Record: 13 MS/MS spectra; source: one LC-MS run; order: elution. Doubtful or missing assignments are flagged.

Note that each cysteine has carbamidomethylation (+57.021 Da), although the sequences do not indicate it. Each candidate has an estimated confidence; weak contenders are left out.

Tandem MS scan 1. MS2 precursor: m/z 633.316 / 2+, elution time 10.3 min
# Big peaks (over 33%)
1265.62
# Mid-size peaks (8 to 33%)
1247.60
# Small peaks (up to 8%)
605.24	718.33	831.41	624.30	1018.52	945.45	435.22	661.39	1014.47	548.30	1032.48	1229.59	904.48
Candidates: none found
Observed mass: 1264.617 Da

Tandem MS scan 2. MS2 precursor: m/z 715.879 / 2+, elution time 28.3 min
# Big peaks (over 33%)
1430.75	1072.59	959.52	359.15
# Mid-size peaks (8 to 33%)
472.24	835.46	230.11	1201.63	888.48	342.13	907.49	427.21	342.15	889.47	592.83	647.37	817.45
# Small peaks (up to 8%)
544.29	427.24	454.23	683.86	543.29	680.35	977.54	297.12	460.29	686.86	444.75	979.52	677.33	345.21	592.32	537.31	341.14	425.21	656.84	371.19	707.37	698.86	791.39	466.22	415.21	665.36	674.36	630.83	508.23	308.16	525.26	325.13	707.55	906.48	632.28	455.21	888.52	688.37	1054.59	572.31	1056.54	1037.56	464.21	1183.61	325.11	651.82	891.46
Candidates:
1) TQEIAAT[Dehydrated]SSTVNVK	20%
2) TQEIAATS[Dehydrated]STVNVK	15%
The peaks do not settle the modification site.
Observed mass: 1429.743 Da
Labelled peaks (first sequence): {"230.11": "b2", "341.14": "b3-H2O", "342.13": "b3-NH3", "359.15": "b3", "444.75": "y9^2+", "454.23": "b4-H2O", "455.21": "b4-NH3", "472.24": "b4", "525.26": "b5-H2O", "592.32": "y12-H2O^2+", "647.37": "y6", "656.84": "y13-NH3^2+", "665.36": "y13^2+", "707.37": "prec-NH3^2+", "817.45": "y8", "888.48": "y9", "959.52": "y10", "1054.59": "y11-H2O", "1072.59": "y11", "1183.61": "y12-H2O", "1201.63": "y12", "1430.75": "prec"}

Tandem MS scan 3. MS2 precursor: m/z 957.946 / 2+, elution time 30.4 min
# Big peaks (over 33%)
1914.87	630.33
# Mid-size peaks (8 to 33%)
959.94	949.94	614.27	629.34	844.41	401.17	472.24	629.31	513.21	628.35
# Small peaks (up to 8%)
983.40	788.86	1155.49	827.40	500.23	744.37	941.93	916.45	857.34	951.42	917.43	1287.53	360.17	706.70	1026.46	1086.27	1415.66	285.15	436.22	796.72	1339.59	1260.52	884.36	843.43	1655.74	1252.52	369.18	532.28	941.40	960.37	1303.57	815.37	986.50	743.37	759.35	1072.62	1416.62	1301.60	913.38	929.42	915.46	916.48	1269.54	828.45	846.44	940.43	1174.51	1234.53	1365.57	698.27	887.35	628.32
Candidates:
1) DGLDVNSNNAATNPN[Deamidated]GVNK	90%
PTMs: deamidation on N15 | Molecular formula: C76H123N25O33 | Matched intensity: 23% | Source protein: Outer membrane protein beta-barrel domain-containing protein (Fjoh_1311, A5FKD0) | Protein's organism: Flavobacterium johnsoniae | Observed mass: 1913.877 Da
Labelled peaks: {"369.18": "internal-PN[Deamidated]GV", "401.17": "b4", "500.23": "b5", "532.28": "y5", "614.27": "b6", "629.34": "y6", "743.37": "y7", "815.37": "b8", "827.40": "y8-NH3", "844.41": "y8", "915.46": "y9", "983.40": "b10-NH3", "986.50": "y10", "1155.49": "b12-NH3", "1269.54": "b13-NH3", "1301.60": "y13", "1415.66": "y14"}

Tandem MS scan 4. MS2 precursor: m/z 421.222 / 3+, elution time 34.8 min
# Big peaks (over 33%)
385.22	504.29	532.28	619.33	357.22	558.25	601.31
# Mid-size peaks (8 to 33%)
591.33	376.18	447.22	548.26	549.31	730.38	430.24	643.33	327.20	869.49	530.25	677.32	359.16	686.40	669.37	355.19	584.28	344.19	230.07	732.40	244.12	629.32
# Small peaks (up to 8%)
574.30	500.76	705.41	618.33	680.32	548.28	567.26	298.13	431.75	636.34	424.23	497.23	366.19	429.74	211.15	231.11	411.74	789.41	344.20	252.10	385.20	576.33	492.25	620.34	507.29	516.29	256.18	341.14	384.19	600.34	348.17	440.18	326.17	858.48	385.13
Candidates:
1) RVEFSIT[Dehydrated]ANDK	80%
2) RVEFS[Dehydrated]ITANDK	5%
The peaks do not settle the modification site.
Observed mass: 1260.644 Da
Labelled peaks (first sequence): {"230.07": "internal-ND", "244.12": "y2-H2O", "256.18": "b2", "357.22": "a3", "359.16": "y3-NH3", "376.18": "y3", "385.22": "b3", "447.22": "y4", "492.25": "b9-NH3^2+", "500.76": "b9^2+", "504.29": "a4", "530.25": "y5", "532.28": "b4", "591.33": "a5", "601.31": "b5-H2O", "619.33": "b5", "643.33": "y6", "730.38": "y7", "732.40": "b6"}

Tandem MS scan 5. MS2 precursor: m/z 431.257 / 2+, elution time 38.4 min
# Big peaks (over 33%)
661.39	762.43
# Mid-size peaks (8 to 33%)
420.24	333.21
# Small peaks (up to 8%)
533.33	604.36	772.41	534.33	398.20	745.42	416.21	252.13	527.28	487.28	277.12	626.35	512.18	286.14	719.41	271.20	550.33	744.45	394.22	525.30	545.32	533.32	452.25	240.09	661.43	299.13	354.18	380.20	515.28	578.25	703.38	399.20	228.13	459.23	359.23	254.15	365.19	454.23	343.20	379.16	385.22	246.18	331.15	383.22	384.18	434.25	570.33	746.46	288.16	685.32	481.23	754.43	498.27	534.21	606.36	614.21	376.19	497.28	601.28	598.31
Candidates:
1) VTGAISSVK	99%
PTMs: none | Molecular formula: C37H68N10O13 | Matched intensity: 60% | Observed mass: 860.499 Da
Labelled peaks: {"246.18": "y2", "288.16": "internal-ISS", "333.21": "y3", "420.24": "y4", "533.33": "y5", "598.31": "b7-H2O", "604.36": "y6", "661.39": "y7", "762.43": "y8"}

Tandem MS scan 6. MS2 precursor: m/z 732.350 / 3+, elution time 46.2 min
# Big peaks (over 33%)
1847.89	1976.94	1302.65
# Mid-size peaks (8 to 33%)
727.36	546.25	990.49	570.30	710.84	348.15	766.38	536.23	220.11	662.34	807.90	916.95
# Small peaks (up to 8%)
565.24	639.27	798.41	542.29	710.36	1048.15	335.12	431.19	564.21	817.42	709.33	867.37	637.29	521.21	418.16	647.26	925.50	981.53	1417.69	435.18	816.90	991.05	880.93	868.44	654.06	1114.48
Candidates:
1) AFESETIDYGTIAHNADGKR	90%
PTMs: none | Molecular formula: C94H143N27O34 | Matched intensity: 56% | Source protein: DUF1573 domain-containing protein (Fjoh_1722, A5FJ62) | Protein's organism: Flavobacterium johnsoniae | Observed mass: 2194.028 Da
Labelled peaks: {"348.15": "b3", "435.18": "b4", "570.30": "y11^2+", "647.26": "b6-H2O", "709.33": "y13^2+", "807.90": "y15-NH3^2+", "868.44": "y8", "880.93": "y16^2+", "981.53": "y9", "1302.65": "y12", "1417.69": "y13", "1847.89": "y17", "1976.94": "y18"}

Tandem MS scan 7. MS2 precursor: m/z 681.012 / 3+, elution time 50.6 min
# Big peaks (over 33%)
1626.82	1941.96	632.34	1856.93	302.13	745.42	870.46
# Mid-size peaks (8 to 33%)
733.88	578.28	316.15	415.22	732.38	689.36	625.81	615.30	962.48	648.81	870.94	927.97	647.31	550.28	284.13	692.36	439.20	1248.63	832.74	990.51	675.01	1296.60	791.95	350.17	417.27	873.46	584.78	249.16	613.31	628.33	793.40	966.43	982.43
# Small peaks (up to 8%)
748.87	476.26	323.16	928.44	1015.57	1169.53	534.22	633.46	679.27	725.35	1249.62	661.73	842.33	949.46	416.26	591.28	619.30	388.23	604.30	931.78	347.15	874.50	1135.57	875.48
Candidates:
1) VSDLYSKPYN[Deamidated]QISEQLR	85%
2) VSDLYSKPYNQ[Deamidated]ISEQLR	10%
The peaks do not settle the modification site.
PTMs: deamidation on N10 | Molecular formula: C90H141N23O31 | Matched intensity: 61% | Observed mass: 2040.014 Da
Labelled peaks (first sequence): {"284.13": "b3-H2O", "302.13": "b3", "316.15": "internal-SDL", "415.22": "b4", "416.26": "y3", "578.28": "b5", "584.78": "b10^2+", "615.30": "y5-NH3", "632.34": "y5", "647.31": "b6-H2O", "648.81": "b11^2+", "675.01": "prec-H2O^3+", "732.38": "y12^2+", "745.42": "y6", "748.87": "b13^2+", "793.40": "b7", "870.46": "y14^2+", "927.97": "y15^2+", "962.48": "y16-H2O^2+", "1248.63": "y10", "1296.60": "b11", "1626.82": "y13", "1941.96": "y16"}

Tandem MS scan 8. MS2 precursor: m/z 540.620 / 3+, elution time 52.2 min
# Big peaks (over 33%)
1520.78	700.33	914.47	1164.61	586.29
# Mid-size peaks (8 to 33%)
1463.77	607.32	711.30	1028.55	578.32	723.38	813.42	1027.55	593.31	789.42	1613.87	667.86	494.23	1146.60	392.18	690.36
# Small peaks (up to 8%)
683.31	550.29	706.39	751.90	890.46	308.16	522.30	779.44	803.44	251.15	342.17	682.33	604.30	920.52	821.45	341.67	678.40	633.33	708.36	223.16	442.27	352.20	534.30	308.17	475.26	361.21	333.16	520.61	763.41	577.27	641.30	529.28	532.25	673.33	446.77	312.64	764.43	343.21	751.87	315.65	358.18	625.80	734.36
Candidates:
1) VGEGIHLTLNE[Dehydrated]NSVR	80%
Observed mass: 1618.838 Da
Labelled peaks: {"308.17": "internal-GIH", "341.67": "y6-H2O^2+", "343.21": "y3-H2O", "352.20": "internal-HLT", "361.21": "y3", "442.27": "internal-LTLN", "475.26": "y4", "586.29": "y5", "593.31": "b6", "667.86": "y12^2+", "678.40": "a7", "682.33": "y6-H2O", "683.31": "y6-NH3", "700.33": "y6", "706.39": "b7", "723.38": "b14^2+", "789.42": "b8-H2O", "813.42": "y7", "914.47": "y8", "920.52": "b9", "1027.55": "y9", "1028.55": "y9 isotope", "1146.60": "y10-H2O", "1164.61": "y10", "1463.77": "y13", "1520.78": "y14"}

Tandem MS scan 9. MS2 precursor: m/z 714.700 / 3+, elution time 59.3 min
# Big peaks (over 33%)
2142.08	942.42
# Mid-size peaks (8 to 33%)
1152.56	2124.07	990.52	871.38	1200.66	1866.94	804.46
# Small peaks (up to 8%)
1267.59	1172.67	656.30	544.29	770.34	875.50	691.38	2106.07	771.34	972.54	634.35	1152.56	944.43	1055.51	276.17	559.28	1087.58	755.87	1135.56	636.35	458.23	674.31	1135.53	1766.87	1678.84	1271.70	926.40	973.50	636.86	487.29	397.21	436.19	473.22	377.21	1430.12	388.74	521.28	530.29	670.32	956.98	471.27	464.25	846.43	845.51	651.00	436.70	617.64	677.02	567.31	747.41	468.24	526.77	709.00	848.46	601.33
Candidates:
1) FKTSGLGIADPIATND[Dehydrated]TPEGR	50%
2) FKTSGLGIADPIAT[Dehydrated]NDTPEGR	35%
The peaks do not settle the modification site.
Source protein: Outer membrane protein OmpA (SAMN05444388_103241, A0A1M5KWV7) | Protein's organism: Flavobacterium johnsoniae | Observed mass: 2141.078 Da
Labelled peaks (first sequence): {"276.17": "b2", "377.21": "b3", "397.21": "internal-IADP", "458.23": "y4", "464.25": "b4", "521.28": "b5", "544.29": "b11^2+", "559.28": "y5", "634.35": "b6", "636.35": "b13^2+", "656.30": "y6", "691.38": "b7", "770.34": "y7", "804.46": "b8", "871.38": "y8", "875.50": "b9", "942.42": "y9", "973.50": "b10-NH3", "990.52": "b10", "1055.51": "y10", "1087.58": "b11", "1135.53": "y11-NH3", "1152.56": "y11", "1172.67": "a12", "1200.66": "b12", "1267.59": "y12", "1271.70": "b13", "1678.84": "y17", "1866.94": "y19", "2142.08": "prec"}

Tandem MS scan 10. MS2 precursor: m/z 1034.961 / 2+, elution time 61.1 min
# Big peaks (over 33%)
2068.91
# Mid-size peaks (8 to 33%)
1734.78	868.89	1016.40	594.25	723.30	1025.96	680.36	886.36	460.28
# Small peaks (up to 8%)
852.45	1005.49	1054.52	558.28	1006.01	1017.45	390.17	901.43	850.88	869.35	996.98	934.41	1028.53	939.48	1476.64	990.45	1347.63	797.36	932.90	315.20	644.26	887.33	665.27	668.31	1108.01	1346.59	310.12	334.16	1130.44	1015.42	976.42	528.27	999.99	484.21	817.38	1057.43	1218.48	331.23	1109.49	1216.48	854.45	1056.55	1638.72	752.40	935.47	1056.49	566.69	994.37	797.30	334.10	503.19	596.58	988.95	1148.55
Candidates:
1) GFEPYEYEN[Deamidated]STAGYELAK	65%
2) GFEPYEYENSTAGYELAK picked at isotope +1	30%
Deamidation and a 13C precursor both add about 1 Da.
Observed mass: 2067.907 Da
Labelled peaks (first sequence): {"331.23": "y3", "390.17": "internal-EPY", "460.28": "y4", "594.25": "b5", "680.36": "y6", "723.30": "b6", "797.30": "internal-PYEYEN[Deamidated]", "852.45": "y8", "886.36": "b7", "932.90": "y16^2+", "939.48": "y9", "1015.42": "b8", "1025.96": "prec-H2O^2+", "1054.52": "y10", "1130.44": "b9", "1346.59": "y12", "1638.72": "y14", "2068.91": "prec"}

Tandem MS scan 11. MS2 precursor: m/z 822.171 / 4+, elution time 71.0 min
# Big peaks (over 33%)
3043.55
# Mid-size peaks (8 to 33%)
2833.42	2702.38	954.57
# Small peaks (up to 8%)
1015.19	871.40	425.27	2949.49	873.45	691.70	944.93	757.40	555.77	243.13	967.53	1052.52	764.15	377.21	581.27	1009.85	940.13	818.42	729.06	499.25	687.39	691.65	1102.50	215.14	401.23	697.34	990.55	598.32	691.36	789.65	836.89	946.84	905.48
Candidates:
1) LEPIMSNSETIHQFGNNAYGKPATGLNILR	60%
Observed mass: 3284.655 Da
Labelled peaks: {"215.14": "a2", "243.13": "b2", "687.39": "y13^2+", "954.57": "y9", "967.53": "y18^2+", "1015.19": "y28^3+", "1102.50": "b10", "2702.38": "y25", "2833.42": "y26", "3043.55": "y28"}

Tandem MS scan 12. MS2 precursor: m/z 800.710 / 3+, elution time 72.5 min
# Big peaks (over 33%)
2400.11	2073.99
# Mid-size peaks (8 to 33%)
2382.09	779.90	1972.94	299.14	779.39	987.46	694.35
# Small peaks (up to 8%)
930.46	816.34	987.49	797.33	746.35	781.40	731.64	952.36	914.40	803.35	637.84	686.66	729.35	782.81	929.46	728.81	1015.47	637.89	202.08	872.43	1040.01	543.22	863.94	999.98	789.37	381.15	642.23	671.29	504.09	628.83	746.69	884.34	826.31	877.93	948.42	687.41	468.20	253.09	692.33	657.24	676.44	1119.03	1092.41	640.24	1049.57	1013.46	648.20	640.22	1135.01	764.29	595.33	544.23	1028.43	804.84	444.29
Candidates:
1) YYTDNWGINSHTFN[Deamidated]IETPVK	80%
2) YYTDNWGIN[Deamidated]SHTFNIETPVK	10%
The peaks do not settle the modification site.
Source protein: DUF3570 domain-containing protein (SAMN05444388_12510, A0A1M5W928) | Protein's organism: Flavobacterium johnsoniae | Observed mass: 2399.108 Da
Labelled peaks (first sequence): {"299.14": "a2", "444.29": "y4", "543.22": "b4", "640.22": "b5-NH3", "657.24": "b5", "694.35": "y12^2+", "779.39": "y14^2+", "779.90": "y14^2+ isotope", "826.31": "b6-NH3", "863.94": "y15-NH3^2+", "872.43": "y15^2+", "914.40": "b15^2+", "929.46": "y16^2+", "1013.46": "b8", "1049.57": "y9", "1119.03": "y19^2+", "1972.94": "y17", "2073.99": "y18", "2400.11": "prec"}

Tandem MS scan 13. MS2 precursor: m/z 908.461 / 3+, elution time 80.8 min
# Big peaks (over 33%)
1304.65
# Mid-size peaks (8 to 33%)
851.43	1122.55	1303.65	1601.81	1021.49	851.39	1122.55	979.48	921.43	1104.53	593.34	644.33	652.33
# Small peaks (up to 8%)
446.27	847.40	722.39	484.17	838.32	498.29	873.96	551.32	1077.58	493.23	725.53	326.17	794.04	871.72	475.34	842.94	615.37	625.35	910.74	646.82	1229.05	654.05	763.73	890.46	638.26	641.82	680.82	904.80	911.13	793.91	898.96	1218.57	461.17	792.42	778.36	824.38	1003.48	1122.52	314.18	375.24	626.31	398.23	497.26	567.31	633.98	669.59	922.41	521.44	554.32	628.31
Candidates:
1) YITDMGGIAVTPSIPEVQQ[Deamidated]EFASLR	85%
PTMs: deamidation on Q19 | Molecular formula: C121H191N29O40S | Matched intensity: 53% | Source protein: Ferritin (SAMN05444388_109126, A0A1M5S586) | Protein's organism: Flavobacterium johnsoniae | Observed mass: 2722.361 Da
Labelled peaks: {"375.24": "y3", "446.27": "y4", "493.23": "b4", "593.34": "y5", "644.33": "y11-NH3^2+", "722.39": "y6", "792.42": "y14-H2O^2+", "842.94": "y15-H2O^2+", "851.39": "b8", "851.43": "y7", "979.48": "y8", "1003.48": "b10-H2O", "1021.49": "b10", "1104.53": "b11-H2O", "1122.55": "b11", "1304.65": "y11", "1601.81": "y14"}

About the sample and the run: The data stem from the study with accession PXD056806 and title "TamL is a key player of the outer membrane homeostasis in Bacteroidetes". Material from Flavobacterium johnsoniae was analysed. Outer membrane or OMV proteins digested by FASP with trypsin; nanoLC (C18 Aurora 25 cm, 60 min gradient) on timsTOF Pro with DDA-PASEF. Recorded for this sample: medium: CYE medium. Proteins were proteolysed with trypsin. Mass spectrometer: timsTOF Pro.